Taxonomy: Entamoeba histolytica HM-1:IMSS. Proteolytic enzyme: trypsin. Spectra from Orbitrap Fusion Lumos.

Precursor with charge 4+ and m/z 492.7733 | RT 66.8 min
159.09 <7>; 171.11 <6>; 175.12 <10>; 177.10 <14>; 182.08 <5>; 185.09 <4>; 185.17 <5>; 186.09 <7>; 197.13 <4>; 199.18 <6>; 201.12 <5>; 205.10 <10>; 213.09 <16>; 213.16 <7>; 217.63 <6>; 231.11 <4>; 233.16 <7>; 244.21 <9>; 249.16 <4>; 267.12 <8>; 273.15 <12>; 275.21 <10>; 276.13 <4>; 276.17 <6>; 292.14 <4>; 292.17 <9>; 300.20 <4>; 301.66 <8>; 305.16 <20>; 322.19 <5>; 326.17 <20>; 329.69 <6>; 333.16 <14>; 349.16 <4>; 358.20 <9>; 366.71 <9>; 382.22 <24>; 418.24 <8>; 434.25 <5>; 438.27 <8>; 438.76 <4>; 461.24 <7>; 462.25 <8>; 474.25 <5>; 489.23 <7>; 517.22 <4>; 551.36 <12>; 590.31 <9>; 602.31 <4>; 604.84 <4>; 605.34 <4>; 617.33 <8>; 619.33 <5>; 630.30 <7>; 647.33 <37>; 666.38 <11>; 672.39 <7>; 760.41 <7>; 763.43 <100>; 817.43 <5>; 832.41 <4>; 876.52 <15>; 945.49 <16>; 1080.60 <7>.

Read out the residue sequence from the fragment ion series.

The precursor appears at m/z 492.7733 with charge 4+; its neutral mass is 1967.064 Da.

y series, reading in from the C-terminus, initial value water plus a proton (19.018):
y2 275.21: +256.19 = a gap consistent with K + K
y3 438.27: +163.06 = Y
y4 551.36: +113.09 = L/I
y5 666.38: +115.02 = D
y6 763.43: +97.05 = P
y7 876.52: +113.09 = L/I
y9 1080.60: +204.08 = a gap that may be F + G (this step gives no order)
What remains between the final y ion and the whole peptide (MH+)? 887.47 = an unread stretch

Reading from the N-terminal end, the b series starts at a proton (1.007):
b ion 292.14: +291.13 = a gap that may be Q + Y (this step gives no order)
b ion 349.16: +57.02 = G
b ion 462.25: +113.09 = L/I
b ion 590.31: +128.06 = Q
b ion 647.33: +57.02 = G
b ion 760.41: +113.08 = L/I
b ion 817.43: +57.02 = G
b ion 945.49: +128.06 = a gap that may be Q, or A + G (this step gives no order)

The complement of y 1080.60 lies 71.05 from b 817.43: A
The complement of y 1080.60 lies 57.01 from b 945.49: G
The complement of y 876.52 lies 147.07 from b 945.49: F

Together the steps give <gap 291.13>GLQGLGAGFLPDLY<gap 256.19>, with each open stretch written as its mass. Read L as L or I.

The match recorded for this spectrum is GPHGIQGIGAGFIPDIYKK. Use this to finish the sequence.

GPH accounts for the 291.13 gap (calc. 291.133).
KK accounts for the 256.19 gap (calc. 256.190).
Total: 1967.063 Da calculated, 1967.064 Da from the precursor.

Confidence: very high
Peak labels: y2 (275.21) | y3 (438.27) | y4 (551.36) | y5 (666.38) | y6 (763.43) | y6²⁺ (382.22) | y7 (876.52) | y7²⁺ (438.76) | y9 (1080.60) | y11²⁺ (604.84) | y17³⁺ (605.34) | b3 (292.14) | b4 (349.16) | b5 (462.25) | b6 (590.31) | b7 (647.33) | b8 (760.41) | b9 (817.43) | b11 (945.49) | b7-NH3 (630.30) | a5 (434.25) | a7 (619.33) | int GI (171.11) | int GF-CO (177.10) | int PD-CO (185.09) | int QG (186.09) | int GF (205.10) | int PD (213.09) | int AGF (276.13) | int YK (292.17) | int IPD (326.17) | int GAGF (333.16) | int PDIY (489.23) | int PDIYK (617.33)